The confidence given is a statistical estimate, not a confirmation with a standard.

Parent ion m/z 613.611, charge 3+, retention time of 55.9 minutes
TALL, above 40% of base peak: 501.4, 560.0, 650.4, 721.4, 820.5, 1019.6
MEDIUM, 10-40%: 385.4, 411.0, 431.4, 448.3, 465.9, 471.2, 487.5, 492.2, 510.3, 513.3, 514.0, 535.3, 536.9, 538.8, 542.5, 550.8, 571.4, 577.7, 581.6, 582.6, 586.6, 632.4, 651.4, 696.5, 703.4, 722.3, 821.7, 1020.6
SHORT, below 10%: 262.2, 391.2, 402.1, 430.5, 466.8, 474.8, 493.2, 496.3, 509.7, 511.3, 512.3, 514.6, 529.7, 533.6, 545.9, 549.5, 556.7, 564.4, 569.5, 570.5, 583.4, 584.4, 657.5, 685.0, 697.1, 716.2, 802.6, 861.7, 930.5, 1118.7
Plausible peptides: {"IGEK[Carbamyl]GEGM[Oxidation]SAVADSGESR": "low", "[Carbamyl]-IGEKGEGM[Oxidation]SAVADSGESR": "very low"}
Same sequence; the site is what is uncertain.
Fragment matches, taking the likeliest candidate:
  262.2 y2 +SR
  391.2 y3 +E
  448.3 y4 +G
  535.3 y5 +S
  650.4 y6 +D
  721.4 y7 +A
  820.5 y8 +V
  411.0 y8++
  685.0 y14++
  471.2 b4
  657.5 b6 +GE
  431.4 b8++ +GM[Oxidation]
  474.8 b9++ +S
  1019.6 b10 +A
  1118.7 b11 +V
  560.0 b11++
  632.4 y6-H2O
  703.4 y7-H2O
  930.5 b9-H2O
  465.9 b9-H2O++
  501.4 b10-H2O++
  550.8 b11-H2O++
  586.6 b12-H2O++
  510.3 b10++ or b5-H2O
  696.5 b14++ or b7-H2O
  651.4 y6 isotope
  722.3 y7 isotope
  821.7 y8 isotope
  1020.6 b10 isotope

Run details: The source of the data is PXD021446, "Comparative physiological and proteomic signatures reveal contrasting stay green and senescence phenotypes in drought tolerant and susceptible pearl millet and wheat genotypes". Species in the dataset: Triticum aestivum and [Pennisetum] glaucum subsp. monodii. Experimental condition: extract: total protein, SDS-PAGE pre-fractionated, in-gel tryptic digest. Digestion protease: trypsin. Spectra were acquired by CID fragmentation; the instrument was LTQ Orbitrap Elite. The fragment scans are low resolution (about ±0.5 m/z).